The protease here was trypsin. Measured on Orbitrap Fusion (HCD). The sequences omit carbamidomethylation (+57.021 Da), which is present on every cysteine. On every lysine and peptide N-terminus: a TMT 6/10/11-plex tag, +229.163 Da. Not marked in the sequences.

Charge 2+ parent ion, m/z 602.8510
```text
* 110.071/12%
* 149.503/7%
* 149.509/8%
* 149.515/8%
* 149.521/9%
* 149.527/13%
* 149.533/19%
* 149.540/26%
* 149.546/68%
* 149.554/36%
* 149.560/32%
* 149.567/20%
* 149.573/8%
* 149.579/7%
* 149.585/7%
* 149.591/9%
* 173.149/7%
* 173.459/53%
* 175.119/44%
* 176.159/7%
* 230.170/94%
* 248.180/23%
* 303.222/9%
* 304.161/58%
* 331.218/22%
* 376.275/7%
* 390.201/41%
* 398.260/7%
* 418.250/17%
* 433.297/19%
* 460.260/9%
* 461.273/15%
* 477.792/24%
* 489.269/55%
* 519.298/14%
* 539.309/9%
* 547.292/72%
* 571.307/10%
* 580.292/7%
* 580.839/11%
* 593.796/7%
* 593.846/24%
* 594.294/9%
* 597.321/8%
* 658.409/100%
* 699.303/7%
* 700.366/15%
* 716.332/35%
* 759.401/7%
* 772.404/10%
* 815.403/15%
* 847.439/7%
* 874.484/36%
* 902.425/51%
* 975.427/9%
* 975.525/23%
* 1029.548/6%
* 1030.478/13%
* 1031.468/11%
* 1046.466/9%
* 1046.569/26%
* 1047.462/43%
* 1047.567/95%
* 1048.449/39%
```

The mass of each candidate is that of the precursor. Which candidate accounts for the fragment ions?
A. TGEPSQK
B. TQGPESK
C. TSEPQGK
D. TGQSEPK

TSEPQGK, option C. Matched b and y ions by option: 3 for A, 3 for B, 8 for C and 3 for D.

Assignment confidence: probable, 95%
Fragment annotation: 230.170 = intact tag, 303.222 = a1, 331.218 = b1, 376.275 = y1, 418.250 = b2, 433.297 = y2, 519.298 = a3, 547.292 = b3, 593.846 = precursor-H2O^2, 658.409 = y4, 772.404 = b5, 874.484 = y6
Another precursor seems to contribute: CVPNSNER (2+), giving 175.119 = y1, 304.161 = y2, 489.269 = b2, 700.366 = b4, 716.332 = y6, 815.403 = y7, 1030.478 = b7